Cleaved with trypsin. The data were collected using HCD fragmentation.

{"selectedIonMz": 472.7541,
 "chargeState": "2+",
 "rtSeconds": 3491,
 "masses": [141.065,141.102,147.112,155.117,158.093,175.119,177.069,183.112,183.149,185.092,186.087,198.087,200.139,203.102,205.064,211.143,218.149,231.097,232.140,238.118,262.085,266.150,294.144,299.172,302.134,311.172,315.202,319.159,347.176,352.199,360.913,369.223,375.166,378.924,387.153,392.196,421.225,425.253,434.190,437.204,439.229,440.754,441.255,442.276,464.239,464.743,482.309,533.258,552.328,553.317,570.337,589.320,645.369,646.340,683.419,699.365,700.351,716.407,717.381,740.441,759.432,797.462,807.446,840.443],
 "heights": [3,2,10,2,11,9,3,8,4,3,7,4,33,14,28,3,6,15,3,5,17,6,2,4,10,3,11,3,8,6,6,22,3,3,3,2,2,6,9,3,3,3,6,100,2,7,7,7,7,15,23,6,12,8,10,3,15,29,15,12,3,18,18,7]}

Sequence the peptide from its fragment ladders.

Precursor (2+) at m/z 472.7541: neutral mass 943.494 Da.

For the y series, read from the C-terminus and start from water plus a proton (19.018):
y1 175.119: +156.101 = R
y2 232.140: +57.021 = G
y4 442.276: +210.136 = a gap, perhaps L/I + P
y5 570.337: +128.061 = Q
y6 683.419: +113.082 = L/I
y7 740.441: +57.022 = G
y8 797.462: +57.021 = G
Delta mass, final y ion to intact peptide (MH+): 147.04 = M(+15.99)

b fragments, read from the N-terminus, starting with one proton (1.007):
b2 205.064: +204.057 = a gap, perhaps G + M(+15.99)
b3 262.085: +57.021 = G
b4 375.166: +113.081 = L/I

Together the steps give M(+15.99)GGLQ[210.136 Da]GR, with each open stretch written as its mass. I and L are not distinguished.

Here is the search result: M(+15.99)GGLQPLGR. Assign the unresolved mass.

Gap 210.136 -> PL (210.137)
The whole peptide comes to 943.491 Da, against 943.494 measured.

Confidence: 0.99
Fragment matches:
141.065,b2-CH4SO
158.093,y1-NH3
175.119,y1
177.069,a2
183.149,internal-PL-CO
198.087,b3-CH4SO
205.064,b2
211.143,internal-PL
232.140,y2
262.085,b3
299.172,internal-GLQ
311.172,b4-CH4SO
347.176,a4
375.166,b4
425.253,y4-NH3
439.229,b5-CH4SO
440.754,parent-CH4SO²⁺
442.276,y4
464.239,parent-NH3²⁺
570.337,y5
683.419,y6
740.441,y7
797.462,y8